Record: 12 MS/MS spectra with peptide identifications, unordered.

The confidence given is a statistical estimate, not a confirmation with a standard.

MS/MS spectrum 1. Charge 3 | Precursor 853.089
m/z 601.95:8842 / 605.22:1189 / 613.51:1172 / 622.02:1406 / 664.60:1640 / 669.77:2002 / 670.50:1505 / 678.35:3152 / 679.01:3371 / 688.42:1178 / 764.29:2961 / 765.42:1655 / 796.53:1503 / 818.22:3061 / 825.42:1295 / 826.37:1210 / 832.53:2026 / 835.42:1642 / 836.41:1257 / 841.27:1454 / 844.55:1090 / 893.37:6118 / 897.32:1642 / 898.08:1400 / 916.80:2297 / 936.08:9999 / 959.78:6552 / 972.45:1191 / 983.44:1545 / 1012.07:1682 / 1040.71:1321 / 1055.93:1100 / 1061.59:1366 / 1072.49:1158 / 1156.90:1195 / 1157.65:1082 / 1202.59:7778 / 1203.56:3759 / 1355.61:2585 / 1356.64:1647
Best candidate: FPDSHQLFVGNLPQNVMESELR (prob. 0.90)
Molecular formula: C113H173N31O35S; Intensity explained: 40%; Bonds covered: 7 of 21
Peak assignments: y6 (764.29), y10 (1202.59), y10++ (601.95), y18++ (1055.93), y20++ (1156.90), b7 (825.42), b8 (972.45), b11++ (622.02), b12 (1355.61), b12++ (678.35), b16++ (897.32), y6 M+1 (765.42), y10 M+1 (1203.56), b12 M+1 (1356.64)

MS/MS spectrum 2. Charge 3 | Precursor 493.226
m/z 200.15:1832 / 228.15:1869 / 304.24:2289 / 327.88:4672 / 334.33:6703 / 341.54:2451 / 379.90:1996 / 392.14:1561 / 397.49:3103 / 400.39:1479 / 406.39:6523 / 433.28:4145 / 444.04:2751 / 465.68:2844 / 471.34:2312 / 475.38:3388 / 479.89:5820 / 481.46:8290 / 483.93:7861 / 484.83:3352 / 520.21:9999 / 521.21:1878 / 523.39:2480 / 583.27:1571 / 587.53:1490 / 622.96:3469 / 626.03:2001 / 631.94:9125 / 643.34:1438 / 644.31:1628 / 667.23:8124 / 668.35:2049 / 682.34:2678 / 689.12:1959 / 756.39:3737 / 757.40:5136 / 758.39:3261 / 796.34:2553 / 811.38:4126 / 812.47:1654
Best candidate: TNMHVVEFSEER (prob. 0.90)
Molecular formula: C62H96N18O22S; Intensity explained: 53%; Bonds covered: 8 of 11
Peak assignments: y2 (304.24), y3 (433.28), y4 (520.21), y5 (667.23), y5++ (334.33), y6 (796.34), y10++ (631.94), y11++ (689.12), b5 (583.27), b6 (682.34), b6++ (341.54), b7 (811.38), b7++ (406.39), b8++ (479.89), b9++ (523.39), b11-H2O++ (643.34), y4 M+1 (521.21), y5 M+1 (668.35), b7 M+1 (812.47)

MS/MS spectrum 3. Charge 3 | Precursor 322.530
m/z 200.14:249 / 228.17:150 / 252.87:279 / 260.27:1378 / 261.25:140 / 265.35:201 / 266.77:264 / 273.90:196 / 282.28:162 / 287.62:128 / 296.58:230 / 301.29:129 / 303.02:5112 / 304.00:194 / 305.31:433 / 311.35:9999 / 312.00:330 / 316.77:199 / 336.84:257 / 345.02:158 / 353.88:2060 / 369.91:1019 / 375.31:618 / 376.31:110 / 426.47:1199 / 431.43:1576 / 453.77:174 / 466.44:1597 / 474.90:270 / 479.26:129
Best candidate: NLHILDLK (prob. 0.99)
Molecular formula: C44H76N12O12; Intensity explained: 23%; Bonds covered: 4 of 7
Peak assignments: y2 (260.27), y3 (375.31), y6++ (369.91), y7++ (426.47), b6++ (353.88), a2 (200.14), y3 M+1 (376.31)

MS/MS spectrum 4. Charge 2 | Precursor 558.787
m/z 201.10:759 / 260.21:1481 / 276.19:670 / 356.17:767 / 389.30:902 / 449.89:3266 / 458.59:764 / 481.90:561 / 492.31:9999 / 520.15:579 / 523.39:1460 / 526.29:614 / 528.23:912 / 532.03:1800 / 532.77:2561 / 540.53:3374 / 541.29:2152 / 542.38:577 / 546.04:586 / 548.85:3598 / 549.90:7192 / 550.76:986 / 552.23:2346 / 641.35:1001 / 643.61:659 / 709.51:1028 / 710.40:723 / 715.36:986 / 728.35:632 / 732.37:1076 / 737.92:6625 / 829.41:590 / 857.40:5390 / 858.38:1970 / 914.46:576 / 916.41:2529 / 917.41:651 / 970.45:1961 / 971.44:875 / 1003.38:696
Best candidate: LSSNYYLTR (prob. 0.99)
Molecular formula: C50H77N13O16; Intensity explained: 32%; Bonds covered: 7 of 8
Peak assignments: y2 (276.19), y3 (389.30), y4 (552.23), y5 (715.36), y6 (829.41), y7 (916.41), y7++ (458.59), y8 (1003.38), b2 (201.10), b6 (728.35), y7-H2O++ (449.89), a3 (260.21), a8 (914.46), precursor-H2O++ (549.90), y7 M+1 (917.41)

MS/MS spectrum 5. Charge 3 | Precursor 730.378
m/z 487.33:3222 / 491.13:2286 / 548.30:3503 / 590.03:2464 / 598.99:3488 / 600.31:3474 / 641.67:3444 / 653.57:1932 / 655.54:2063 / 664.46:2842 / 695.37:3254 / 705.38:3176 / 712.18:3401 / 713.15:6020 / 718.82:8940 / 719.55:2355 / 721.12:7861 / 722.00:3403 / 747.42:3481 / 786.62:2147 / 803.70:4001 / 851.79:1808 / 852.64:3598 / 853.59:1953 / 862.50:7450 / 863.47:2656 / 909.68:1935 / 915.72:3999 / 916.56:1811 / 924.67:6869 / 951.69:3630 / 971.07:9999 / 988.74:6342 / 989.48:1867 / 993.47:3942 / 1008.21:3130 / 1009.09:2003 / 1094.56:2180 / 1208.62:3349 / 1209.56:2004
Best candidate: NVKPEHYLNTMDFLQAIR (prob. 0.99)
Molecular formula: C98H153N27O28S; Intensity explained: 49%; Bonds covered: 12 of 17
Peak assignments: y4 (487.33), y5 (600.31), y6 (747.42), y7 (862.50), y8 (993.47), y9 (1094.56), y10 (1208.62), y15++ (924.67), y16++ (988.74), b6 (705.38), b8++ (491.13), b10++ (598.99), b11++ (664.46), b14++ (851.79), b16++ (951.69), b17++ (1008.21), b10-H2O++ (590.03), b11-H2O++ (655.54), b13-H2O++ (786.62), y7 M+1 (863.47), y10 M+1 (1209.56)

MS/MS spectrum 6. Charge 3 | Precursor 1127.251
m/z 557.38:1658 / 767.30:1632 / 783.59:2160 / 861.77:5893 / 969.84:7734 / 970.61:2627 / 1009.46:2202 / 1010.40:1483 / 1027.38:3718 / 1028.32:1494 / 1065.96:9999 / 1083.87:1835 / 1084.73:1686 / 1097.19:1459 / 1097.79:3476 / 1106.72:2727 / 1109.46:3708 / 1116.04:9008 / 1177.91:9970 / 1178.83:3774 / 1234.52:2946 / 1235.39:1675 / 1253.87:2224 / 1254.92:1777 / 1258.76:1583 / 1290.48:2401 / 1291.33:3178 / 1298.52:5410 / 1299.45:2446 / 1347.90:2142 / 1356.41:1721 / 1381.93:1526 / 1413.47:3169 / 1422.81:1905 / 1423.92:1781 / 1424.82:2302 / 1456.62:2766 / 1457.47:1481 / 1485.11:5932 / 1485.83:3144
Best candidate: QGPEGSNDQITSLDTDRLAQGVTNVLLAITPR (prob. 0.90)
Molecular formula: C142H239N43O52; Intensity explained: 59%; Bonds covered: 14 of 31
Peak assignments: y5 (557.38), y7 (783.59), y10 (1097.79), y12 (1253.87), y13 (1381.93), y16++ (861.77), y18++ (969.84), y19++ (1027.38), y22++ (1177.91), y23++ (1234.52), y24++ (1298.52), y27++ (1456.62), y28++ (1485.11), y30+++ (1065.96), b8-H2O (767.30), b10-NH3 (1009.46), b14-H2O (1424.82), y20++ or b21-H2O++ (1083.87), b10-NH3 M+1 (1010.40), y12 M+1 (1254.92)

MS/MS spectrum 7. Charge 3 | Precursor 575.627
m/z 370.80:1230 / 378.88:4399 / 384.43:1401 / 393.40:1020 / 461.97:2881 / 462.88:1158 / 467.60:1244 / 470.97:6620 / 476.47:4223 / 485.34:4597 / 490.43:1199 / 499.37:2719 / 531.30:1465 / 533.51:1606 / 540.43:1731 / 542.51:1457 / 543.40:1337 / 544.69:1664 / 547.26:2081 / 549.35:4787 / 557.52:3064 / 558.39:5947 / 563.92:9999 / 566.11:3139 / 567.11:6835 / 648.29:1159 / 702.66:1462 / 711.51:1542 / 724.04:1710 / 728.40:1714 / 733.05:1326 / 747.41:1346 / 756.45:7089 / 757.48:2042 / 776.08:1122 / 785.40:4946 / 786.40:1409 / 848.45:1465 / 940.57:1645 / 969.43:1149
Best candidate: IRQENSGPSPQNIER (prob. 0.99)
Molecular formula: C70H117N25O26; Intensity explained: 49%; Bonds covered: 5 of 14
Peak assignments: y4 (531.30), y6 (756.45), y6++ (378.88), y8 (940.57), y8++ (470.97), b7 (785.40), b7++ (393.40), b9 (969.43), b9++ (485.34), b13++ (711.51), b14++ (776.08), y8-H2O++ (461.97), y9-H2O++ (490.43), b7-H2O++ (384.43), b9-H2O++ (476.47), y9++ or a4 (499.37), b6 or y13++ (728.40), y6 M+1 (757.48), b7 M+1 (786.40)

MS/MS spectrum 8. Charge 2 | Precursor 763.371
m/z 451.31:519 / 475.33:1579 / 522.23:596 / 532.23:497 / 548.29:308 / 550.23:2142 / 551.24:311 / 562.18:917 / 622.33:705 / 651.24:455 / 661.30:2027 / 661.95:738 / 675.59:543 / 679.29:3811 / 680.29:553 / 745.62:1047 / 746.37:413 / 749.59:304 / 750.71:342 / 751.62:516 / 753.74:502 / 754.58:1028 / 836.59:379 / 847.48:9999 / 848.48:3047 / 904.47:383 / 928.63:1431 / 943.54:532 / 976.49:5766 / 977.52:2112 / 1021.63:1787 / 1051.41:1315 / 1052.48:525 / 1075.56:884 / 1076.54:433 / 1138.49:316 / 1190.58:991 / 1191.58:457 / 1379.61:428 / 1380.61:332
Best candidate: GFMDVEPQFSLQK (prob. 0.99)
Molecular formula: C69H104N16O21S; Intensity explained: 81%; Bonds covered: 8 of 12
Peak assignments: y4 (475.33), y5 (622.33), y7 (847.48), y8 (976.49), y9 (1075.56), y10 (1190.58), b4 (451.31), b5 (550.23), b6 (679.29), b8 (904.47), b9 (1051.41), b10 (1138.49), b12 (1379.61), b5-H2O (532.23), a5 (522.23), a6 (651.24), b6-H2O or y11++ (661.30), precursor-H2O++ (754.58), b5 M+1 (551.24), b6 M+1 (680.29), y7 M+1 (848.48), y8 M+1 (977.52), b9 M+1 (1052.48), y9 M+1 (1076.54), y10 M+1 (1191.58), b12 M+1 (1380.61)

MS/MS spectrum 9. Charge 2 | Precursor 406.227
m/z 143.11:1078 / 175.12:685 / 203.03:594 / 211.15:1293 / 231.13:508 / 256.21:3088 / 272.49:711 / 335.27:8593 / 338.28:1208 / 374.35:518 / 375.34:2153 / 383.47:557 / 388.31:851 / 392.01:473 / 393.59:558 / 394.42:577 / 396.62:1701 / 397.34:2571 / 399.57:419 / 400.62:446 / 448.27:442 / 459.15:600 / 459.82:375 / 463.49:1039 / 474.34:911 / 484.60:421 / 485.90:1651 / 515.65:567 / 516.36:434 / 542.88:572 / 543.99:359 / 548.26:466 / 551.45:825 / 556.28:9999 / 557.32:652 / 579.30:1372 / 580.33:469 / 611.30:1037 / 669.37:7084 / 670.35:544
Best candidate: AALFAYR (prob. 0.95)
Molecular formula: C39H58N10O9; Intensity explained: 62%; Bonds covered: 4 of 6; From protein: Uncharacterized protein (CGI_10004799, K1PQA1)
Peak assignments: y1 (175.12), y2 (338.28), y4 (556.28), y5 (669.37), y5++ (335.27), b2 (143.11), b3 (256.21), b5 (474.34), precursor-H2O++ (397.34), y4 M+1 (557.32), y5 M+1 (670.35)

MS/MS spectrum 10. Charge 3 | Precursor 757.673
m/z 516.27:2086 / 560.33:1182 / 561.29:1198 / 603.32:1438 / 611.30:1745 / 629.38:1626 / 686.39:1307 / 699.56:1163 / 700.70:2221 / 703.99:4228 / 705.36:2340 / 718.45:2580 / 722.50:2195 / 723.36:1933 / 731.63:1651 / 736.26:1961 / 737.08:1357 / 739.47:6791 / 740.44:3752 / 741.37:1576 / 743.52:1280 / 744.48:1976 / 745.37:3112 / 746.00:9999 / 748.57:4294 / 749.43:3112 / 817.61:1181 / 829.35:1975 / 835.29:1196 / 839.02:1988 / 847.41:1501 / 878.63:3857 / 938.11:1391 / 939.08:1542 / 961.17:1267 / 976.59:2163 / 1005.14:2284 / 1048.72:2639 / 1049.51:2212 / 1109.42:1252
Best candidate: SGTTTFTANDIGEEEDSPMIR (prob. 0.90)
Molecular formula: C93H147N25O39S; Intensity explained: 24%; Bonds covered: 7 of 20
Peak assignments: y4 (516.27), y5 (603.32), y6 (718.45), y7 (847.41), y8 (976.59), y15++ (839.02), b11 (1109.42), b16++ (835.29), b17++ (878.63), b14-H2O++ (703.99)

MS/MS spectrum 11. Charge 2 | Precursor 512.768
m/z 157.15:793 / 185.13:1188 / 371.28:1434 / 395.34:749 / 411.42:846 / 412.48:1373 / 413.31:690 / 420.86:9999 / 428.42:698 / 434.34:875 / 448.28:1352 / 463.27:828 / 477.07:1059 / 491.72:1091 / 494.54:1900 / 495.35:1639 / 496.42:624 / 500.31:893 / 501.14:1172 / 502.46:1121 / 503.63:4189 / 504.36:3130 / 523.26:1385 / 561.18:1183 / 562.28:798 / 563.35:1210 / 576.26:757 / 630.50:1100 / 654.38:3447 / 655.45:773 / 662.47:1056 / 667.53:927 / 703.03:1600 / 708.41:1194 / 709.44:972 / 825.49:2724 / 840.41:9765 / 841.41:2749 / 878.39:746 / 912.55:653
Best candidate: ALWMQFTK (prob. 0.99)
Molecular formula: C49H73N11O11S; Intensity explained: 54%; Bonds covered: 5 of 7; From protein: DUF1772 domain-containing protein (A0A8W8HSE0)
Peak assignments: y3 (395.34), y4 (523.26), y5 (654.38), y6 (840.41), y6++ (420.86), b2 (185.13), b3 (371.28), b5 (630.50), b7 (878.39), a2 (157.15), precursor-H2O++ (503.63), y5 M+1 (655.45), y6 M+1 (841.41)

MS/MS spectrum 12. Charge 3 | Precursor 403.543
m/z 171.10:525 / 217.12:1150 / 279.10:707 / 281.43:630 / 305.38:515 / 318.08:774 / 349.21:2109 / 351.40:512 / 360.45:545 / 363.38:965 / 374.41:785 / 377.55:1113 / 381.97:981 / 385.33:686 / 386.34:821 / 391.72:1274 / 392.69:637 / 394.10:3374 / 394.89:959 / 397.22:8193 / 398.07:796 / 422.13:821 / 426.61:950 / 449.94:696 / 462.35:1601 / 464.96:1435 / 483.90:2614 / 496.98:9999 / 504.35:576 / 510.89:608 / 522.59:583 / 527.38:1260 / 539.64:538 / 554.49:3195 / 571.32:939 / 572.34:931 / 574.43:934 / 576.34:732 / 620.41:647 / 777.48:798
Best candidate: TDSKPAFLSDK (prob. 0.99)
Molecular formula: C53H85N13O19; Intensity explained: 35%; Bonds covered: 6 of 10
Peak assignments: y3 (349.21), y4 (462.35), y5++ (305.38), y7 (777.48), y9++ (496.98), y10++ (554.49), b2 (217.12), b7++ (374.41)

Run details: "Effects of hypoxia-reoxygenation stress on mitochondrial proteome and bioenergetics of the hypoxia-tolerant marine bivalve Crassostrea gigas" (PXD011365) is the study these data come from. Organism: Magallana gigas. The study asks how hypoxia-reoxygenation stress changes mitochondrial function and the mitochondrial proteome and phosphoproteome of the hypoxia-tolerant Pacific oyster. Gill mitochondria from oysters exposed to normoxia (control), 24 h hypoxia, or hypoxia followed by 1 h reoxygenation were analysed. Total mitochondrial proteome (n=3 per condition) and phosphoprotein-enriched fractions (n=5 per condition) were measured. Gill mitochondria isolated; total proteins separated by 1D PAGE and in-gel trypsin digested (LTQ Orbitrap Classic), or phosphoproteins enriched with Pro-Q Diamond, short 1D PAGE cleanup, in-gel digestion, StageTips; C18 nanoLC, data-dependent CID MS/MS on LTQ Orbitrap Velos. The sample: material: gill mitochondria; extract: phosphoprotein-enriched mitochondrial proteins. Proteins were subjected to digestion with trypsin. Fragments were measured at unit resolution, so match them within 0.5 m/z.